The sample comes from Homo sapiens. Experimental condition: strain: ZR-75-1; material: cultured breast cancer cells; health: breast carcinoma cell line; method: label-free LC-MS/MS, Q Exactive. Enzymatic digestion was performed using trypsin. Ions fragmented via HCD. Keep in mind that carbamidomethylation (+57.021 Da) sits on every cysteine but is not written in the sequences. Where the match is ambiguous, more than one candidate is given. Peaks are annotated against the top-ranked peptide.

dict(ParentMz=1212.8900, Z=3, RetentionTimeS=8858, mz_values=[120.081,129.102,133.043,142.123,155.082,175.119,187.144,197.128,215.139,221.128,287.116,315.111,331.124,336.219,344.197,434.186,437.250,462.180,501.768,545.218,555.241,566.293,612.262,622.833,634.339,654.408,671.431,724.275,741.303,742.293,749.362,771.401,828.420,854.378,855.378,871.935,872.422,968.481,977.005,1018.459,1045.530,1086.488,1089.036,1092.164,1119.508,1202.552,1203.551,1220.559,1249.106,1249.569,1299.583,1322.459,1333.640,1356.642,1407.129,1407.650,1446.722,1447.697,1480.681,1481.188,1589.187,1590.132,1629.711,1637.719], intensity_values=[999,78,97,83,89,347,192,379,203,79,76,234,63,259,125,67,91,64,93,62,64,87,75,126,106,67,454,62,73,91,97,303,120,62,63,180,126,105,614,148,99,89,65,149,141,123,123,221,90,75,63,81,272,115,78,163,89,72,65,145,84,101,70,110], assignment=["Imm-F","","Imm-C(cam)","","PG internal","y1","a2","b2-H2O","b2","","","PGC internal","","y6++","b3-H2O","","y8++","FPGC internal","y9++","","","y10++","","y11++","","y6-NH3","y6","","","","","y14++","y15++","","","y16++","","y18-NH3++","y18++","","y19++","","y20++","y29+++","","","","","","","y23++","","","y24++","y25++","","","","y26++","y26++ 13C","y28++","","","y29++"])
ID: ITFPGCFTNTCCSHPLSNPAELEESDALGVRR isolated at M+1
Confidence in the match: 0.50
Lower-ranked matches: ITFPGCFTN[+0.9840]TCCSHPLSNPAELEESDALGVRR [0.35]
Deamidation and a 13C precursor both add about 1 Da.
Source protein: Isopentenyl-diphosphate Delta-isomerase 1 (IDI1, Q13907)
Position in protein: 75-106
Protein's organism: Homo sapiens